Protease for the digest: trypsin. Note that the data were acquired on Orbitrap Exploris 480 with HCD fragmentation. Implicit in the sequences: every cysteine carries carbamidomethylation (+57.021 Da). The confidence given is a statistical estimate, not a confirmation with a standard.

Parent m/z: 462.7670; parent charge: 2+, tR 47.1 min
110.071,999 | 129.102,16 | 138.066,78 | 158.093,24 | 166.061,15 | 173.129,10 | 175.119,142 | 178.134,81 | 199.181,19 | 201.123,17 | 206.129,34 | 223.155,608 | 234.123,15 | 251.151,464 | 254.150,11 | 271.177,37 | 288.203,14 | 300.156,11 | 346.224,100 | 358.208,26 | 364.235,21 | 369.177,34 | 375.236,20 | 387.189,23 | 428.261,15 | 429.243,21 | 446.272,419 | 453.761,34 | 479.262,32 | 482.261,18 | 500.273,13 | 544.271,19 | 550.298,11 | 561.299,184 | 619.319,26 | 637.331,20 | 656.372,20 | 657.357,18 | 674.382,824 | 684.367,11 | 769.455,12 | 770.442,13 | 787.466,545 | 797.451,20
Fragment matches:
175.119	y1 +R
288.203	y2 +I
375.236	y3 +S
446.272	y4 +A
561.299	y5 +D
674.382	y6 +L
787.466	y7 +L
251.151	b2 +HL
364.235	b3 +L
479.262	b4 +D
550.298	b5 +A
637.331	b6 +S
158.093	y1-NH3
271.177	y2-NH3
358.208	y3-NH3
428.261	y4-H2O
429.243	y4-NH3
544.271	y5-NH3
656.372	y6-H2O
657.357	y6-NH3
769.455	y7-H2O
770.442	y7-NH3
346.224	b3-H2O
619.319	b6-H2O
223.155	a2
453.761	precursor-H2O(2+)
173.129	internal-SI-CO
201.123	internal-SI
300.156	internal-LDA
387.189	internal-LDAS
110.071	immonium H
Assignment: HLLDASIR
Match confidence: high, 99%
Mods: none
Chemical formula: C40H69N13O12
Intensity explained: 93%